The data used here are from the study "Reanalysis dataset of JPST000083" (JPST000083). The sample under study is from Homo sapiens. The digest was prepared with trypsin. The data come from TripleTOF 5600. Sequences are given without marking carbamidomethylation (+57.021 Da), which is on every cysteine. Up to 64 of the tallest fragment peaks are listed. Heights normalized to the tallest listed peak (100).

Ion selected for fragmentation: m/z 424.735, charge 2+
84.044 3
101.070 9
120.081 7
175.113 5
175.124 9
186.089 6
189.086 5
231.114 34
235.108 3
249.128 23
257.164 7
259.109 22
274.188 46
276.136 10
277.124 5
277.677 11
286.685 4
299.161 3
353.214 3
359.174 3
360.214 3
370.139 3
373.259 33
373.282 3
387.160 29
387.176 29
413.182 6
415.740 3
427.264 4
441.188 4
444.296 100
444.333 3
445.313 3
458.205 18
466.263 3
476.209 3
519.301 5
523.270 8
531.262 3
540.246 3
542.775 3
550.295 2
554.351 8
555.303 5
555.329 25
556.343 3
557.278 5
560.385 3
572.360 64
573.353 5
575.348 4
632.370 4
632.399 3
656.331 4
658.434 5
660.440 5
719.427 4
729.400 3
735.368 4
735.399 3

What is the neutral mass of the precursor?
Computed: 847.455 Da. Method: (m/z − 1.00728) × 2.

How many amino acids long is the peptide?
It has 7 residues.

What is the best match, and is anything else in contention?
{"EFQAVVR": "99%"}

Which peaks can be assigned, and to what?
imm(E-H2O) = 84.04 | imm(Q) = 101.07 | imm(F) = 120.08 | y1 = 175.12 | a2 = 249.13 | y2-NH3 = 257.16 | b2-H2O = 259.11 | y2 = 274.19 | int. FQ = 276.14 | b2 = 277.12 | y5++ = 286.69 | y6++ = 360.21 | y3 = 373.26 | b3-H2O = 387.16 | precursor-H2O++ = 415.74 | y4-NH3 = 427.26 | y4 = 444.30 | b4-H2O = 458.21 | b4 = 476.21 | y5-NH3 = 555.33 | b5-H2O = 557.28 | y5 = 572.36 | b6-H2O = 656.33 | y6 = 719.43